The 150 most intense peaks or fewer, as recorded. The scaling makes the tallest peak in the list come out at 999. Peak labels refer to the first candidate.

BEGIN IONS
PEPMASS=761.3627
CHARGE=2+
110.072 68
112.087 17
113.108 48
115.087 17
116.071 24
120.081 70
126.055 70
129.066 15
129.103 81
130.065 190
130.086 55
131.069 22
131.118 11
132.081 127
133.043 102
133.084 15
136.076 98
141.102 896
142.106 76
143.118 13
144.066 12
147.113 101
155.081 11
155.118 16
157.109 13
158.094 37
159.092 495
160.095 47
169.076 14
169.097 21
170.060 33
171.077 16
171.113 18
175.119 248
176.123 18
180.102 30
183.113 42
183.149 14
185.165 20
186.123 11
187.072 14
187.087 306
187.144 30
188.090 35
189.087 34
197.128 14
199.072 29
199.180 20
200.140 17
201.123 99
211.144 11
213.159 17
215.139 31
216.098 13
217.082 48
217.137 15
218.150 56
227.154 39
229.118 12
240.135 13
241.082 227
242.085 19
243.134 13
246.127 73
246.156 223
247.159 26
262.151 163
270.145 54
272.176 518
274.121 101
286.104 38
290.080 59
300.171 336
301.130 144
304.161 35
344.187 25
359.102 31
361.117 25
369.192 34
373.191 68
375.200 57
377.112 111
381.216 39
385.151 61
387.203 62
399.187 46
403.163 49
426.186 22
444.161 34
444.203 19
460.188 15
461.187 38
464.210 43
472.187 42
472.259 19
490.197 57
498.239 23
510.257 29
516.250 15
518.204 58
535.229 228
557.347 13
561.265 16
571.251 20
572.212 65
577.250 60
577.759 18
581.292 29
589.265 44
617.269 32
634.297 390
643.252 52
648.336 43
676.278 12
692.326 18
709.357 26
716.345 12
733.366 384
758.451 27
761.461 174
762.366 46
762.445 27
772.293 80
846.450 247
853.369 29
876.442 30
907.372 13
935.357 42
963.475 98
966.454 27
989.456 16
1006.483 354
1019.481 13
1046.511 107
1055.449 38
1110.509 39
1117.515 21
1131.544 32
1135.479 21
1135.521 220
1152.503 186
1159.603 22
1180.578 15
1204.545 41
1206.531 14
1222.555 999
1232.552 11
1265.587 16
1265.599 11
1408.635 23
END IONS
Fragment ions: y1 175.119, y2 246.156, y3 375.200, y4 535.229, y5 634.297, y6 733.366, y7 846.450, y8 1006.483, y9 1135.521, y10 1222.555, y11 1408.635, b2 300.171, b3 387.203, b4 516.250, b5 676.278, y1-H2O 157.109, y1-NH3 158.094, y4-NH3 518.204, y5-NH3 617.269, y6-NH3 716.345, y8-NH3 989.456, y9-H2O 1117.515, y10-H2O 1204.545, b3-H2O 369.192, b4-H2O 498.239, a2 272.176, internal LV-CO 185.165, internal SE-CO 189.087, internal SE-H2O 199.072, internal LV 213.159, internal SE 217.082, internal WS 274.121, internal EC[+57.0215] 290.080, internal SEC[+57.0215]-H2O 359.102, internal C[+57.0215]EA 361.117, internal C[+57.0215]LV 373.191, internal SEC[+57.0215] 377.112, internal WSE-H2O 385.151, internal WSE 403.163, internal VC[+57.0215]EA 460.188, internal C[+57.0215]LVV 472.259, internal SEC[+57.0215]L 490.197, R-NH3 immonium 112.087, C(cam) immonium 133.043, W immonium 159.092, W immonium isotope 160.095, y1 isotope 176.123, y2 isotope 247.159
First choice: LWSEC[+57.0215]LVVC[+57.0215]EAR, 0.99
PTMs: carbamidomethylation on C5 and carbamidomethylation on C9; Chemical formula: C65H104N18O20S2; Theoretical neutral mass: 1520.7116 Da; Backbone bonds with an ion: 11 of 11; Order not fixed by the main ion series: none

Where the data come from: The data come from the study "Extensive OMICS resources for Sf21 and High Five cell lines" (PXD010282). The study's record names Spodoptera frugiperda and Trichoplusia ni. Recorded for this sample: strain: Sf21; material: cells; extract: tryptic peptides, high pH reversed-phase prefractionated; method: MaxQuant Andromeda peak list, HCD FTMS. Enzymatic digestion was performed using trypsin. Where isotope peaks gave a fragment's charge, it was converted to its singly charged m/z.